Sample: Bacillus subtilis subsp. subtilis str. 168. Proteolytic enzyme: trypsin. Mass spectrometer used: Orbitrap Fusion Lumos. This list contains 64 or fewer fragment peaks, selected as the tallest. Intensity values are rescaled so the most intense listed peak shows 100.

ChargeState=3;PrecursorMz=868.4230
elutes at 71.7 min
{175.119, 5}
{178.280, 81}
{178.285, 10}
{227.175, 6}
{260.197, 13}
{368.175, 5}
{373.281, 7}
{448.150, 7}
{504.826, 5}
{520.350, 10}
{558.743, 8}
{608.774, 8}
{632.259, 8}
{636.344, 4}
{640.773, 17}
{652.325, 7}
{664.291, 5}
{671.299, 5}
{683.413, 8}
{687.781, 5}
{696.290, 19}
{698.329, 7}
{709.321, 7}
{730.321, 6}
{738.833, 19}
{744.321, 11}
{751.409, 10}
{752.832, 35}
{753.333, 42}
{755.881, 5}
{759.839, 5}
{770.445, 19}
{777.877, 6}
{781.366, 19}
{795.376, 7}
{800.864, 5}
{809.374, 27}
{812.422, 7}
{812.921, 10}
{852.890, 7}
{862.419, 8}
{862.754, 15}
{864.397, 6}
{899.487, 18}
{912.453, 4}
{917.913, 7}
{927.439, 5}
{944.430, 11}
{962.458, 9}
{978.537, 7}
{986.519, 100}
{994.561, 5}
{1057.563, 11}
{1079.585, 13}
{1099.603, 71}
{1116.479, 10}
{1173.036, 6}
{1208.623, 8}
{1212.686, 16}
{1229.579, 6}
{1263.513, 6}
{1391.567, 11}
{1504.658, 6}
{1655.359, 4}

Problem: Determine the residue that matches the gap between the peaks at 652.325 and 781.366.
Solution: With a residue mass of 129.043, glutamate (E) matches the gap of 129.041.

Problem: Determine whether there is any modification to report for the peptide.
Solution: Yes, the peptide carries oxidation on M11.

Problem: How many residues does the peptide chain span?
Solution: Length: 22 residues.

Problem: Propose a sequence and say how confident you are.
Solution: MVHNGIEYGDM(+15.99)QLISESYFILK (prob. 99%)

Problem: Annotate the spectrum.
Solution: internal LI = 227.175, y2 = 260.197, b3 = 368.175, y3 = 373.281, internal GDM(+15.99)Q = 448.150, y4 = 520.350, b10(2+) = 558.743, b11(2+) = 632.259, b6 = 652.325, y5 = 683.413, b12-17(2+) = 687.781, b12(2+) = 696.290, b13-17(2+) = 744.321, b13(2+) = 752.832, b13(2+) iso1 = 753.333, y6 = 770.445, b7 = 781.366, b14-17(2+) = 800.864, b14(2+) = 809.374, b15(2+) = 852.890, precursor-18(3+) = 862.419, precursor-17(3+) = 862.754, y7 = 899.487, b8 = 944.430, y8 = 986.519, y9 = 1099.603, b10 = 1116.479, y10 = 1212.686, b11 = 1263.513, b12 = 1391.567, b13 = 1504.658

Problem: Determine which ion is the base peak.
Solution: m/z 986.519: y8, the last 8 residues (SESYFILK), charge 1+.

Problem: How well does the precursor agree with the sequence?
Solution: Calculated m/z: 868.4222; error: +0.9 ppm.

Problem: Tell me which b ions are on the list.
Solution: b3, b6, b7, b8, b10, b11, b12, b13, b14 and b15.